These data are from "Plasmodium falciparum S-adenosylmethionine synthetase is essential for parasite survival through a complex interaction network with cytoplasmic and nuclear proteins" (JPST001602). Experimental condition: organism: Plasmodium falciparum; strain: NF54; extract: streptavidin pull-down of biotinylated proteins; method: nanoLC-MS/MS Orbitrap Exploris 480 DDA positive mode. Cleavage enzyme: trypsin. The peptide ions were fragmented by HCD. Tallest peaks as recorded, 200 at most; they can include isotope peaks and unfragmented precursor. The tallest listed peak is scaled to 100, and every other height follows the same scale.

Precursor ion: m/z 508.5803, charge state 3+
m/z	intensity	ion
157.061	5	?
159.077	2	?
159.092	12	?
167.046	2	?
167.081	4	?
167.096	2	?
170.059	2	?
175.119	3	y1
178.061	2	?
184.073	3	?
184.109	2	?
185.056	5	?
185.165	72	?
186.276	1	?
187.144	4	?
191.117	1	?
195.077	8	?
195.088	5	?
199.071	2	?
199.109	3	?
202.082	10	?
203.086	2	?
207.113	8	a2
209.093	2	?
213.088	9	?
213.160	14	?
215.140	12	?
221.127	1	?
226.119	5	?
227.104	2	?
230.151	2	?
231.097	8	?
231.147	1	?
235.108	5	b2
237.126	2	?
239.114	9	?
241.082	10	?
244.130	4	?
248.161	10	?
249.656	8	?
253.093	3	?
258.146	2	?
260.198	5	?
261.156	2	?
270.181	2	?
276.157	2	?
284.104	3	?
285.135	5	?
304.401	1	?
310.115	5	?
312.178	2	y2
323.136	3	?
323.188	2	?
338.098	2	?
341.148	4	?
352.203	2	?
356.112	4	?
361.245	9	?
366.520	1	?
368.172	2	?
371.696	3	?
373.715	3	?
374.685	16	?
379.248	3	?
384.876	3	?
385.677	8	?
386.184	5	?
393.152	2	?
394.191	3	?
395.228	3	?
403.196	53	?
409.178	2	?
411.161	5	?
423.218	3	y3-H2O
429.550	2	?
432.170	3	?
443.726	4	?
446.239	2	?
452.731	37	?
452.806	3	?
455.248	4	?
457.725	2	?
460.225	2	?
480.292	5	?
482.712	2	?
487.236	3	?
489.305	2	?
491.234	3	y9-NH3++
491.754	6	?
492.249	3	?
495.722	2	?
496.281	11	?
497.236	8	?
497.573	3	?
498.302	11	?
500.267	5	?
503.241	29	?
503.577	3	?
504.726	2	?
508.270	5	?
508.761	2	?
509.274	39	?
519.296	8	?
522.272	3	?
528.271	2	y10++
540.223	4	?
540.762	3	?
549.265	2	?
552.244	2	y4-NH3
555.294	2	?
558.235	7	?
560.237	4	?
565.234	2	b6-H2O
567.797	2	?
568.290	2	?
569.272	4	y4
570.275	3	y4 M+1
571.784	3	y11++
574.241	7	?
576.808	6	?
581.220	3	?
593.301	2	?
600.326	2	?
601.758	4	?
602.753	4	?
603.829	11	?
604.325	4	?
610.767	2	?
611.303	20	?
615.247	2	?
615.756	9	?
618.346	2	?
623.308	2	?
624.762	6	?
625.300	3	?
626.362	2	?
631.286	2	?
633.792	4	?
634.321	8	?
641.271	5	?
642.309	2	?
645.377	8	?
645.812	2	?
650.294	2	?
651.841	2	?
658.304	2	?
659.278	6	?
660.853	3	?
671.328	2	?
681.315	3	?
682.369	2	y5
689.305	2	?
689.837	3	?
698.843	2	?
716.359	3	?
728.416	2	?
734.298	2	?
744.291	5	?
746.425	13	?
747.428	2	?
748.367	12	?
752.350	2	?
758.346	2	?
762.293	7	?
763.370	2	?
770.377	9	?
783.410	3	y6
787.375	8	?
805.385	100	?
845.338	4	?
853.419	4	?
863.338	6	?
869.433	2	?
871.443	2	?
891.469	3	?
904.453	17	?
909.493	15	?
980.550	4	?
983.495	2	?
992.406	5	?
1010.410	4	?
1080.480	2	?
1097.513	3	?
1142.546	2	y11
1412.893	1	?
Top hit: YAFSGGGTTIQEHR [0.90]
Elemental formula: C66H98N20O22
Calculated monoisotopic mass: 1522.7165 Da
Intensity explained: 4%
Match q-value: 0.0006
Measured neutral mass: 1522.719 Da
Order taken from the database: Y1-A2, G5-T8, Q11-E12